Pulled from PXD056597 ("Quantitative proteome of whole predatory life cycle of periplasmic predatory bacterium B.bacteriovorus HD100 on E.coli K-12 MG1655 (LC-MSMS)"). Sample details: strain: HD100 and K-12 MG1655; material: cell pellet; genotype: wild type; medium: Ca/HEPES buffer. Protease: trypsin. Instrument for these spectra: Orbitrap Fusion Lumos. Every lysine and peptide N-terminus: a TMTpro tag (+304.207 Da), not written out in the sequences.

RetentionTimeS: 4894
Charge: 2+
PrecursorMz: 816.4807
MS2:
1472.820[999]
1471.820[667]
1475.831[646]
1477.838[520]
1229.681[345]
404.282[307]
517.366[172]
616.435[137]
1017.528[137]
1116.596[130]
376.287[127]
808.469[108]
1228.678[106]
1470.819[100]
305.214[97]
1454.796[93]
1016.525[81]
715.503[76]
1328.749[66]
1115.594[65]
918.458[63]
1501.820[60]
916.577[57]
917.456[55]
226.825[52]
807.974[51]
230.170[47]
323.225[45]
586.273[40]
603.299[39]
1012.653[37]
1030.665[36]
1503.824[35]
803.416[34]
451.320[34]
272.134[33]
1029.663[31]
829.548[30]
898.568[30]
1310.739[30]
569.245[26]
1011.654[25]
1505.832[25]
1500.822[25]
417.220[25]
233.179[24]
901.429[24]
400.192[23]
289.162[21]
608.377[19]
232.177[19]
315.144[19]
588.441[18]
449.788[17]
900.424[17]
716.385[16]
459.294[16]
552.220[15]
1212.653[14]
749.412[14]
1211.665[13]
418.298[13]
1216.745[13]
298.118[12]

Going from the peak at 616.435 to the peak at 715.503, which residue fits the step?
The difference is 99.068, which corresponds to valine (V), residue mass 99.068.

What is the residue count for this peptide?
It has 11 residues.

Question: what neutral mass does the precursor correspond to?
It comes to 1630.947 Da, via (m/z − 1.00728) × 2.

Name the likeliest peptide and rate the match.
VLVVNSIWQNR
How sure: high

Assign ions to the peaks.
* 272.134 = y(2)-17
* 289.162 = y(2)
* 305.214 = cleaved tag
* 376.287 = a(1)
* 400.192 = y(3)-17
* 404.282 = b(1)
* 417.220 = y(3)
* 517.366 = b(2)
* 586.273 = y(4)-17
* 588.441 = a(3)
* 603.299 = y(4)
* 616.435 = b(3)
* 715.503 = b(4)
* 716.385 = y(5)
* 803.416 = y(6)
* 807.974 = prec-17(2+)
* 829.548 = b(5)
* 898.568 = b(6)-18
* 900.424 = y(7)-17
* 916.577 = b(6)
* 917.456 = y(7)
* 918.458 = y(7)+i
* 1011.654 = b(7)-18
* 1016.525 = y(8)
* 1029.663 = b(7)
* 1030.665 = b(7)+i
* 1115.594 = y(9)
* 1228.678 = y(10)

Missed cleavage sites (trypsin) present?
It has none.

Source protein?
DUF4340 domain-containing protein (Bd1026, Q6MP40), residues 154 to 164.

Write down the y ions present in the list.
y2, y3, y4, y5, y6, y7, y8, y9 and y10.

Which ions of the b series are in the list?
b1, b2, b3, b4, b5, b6 and b7.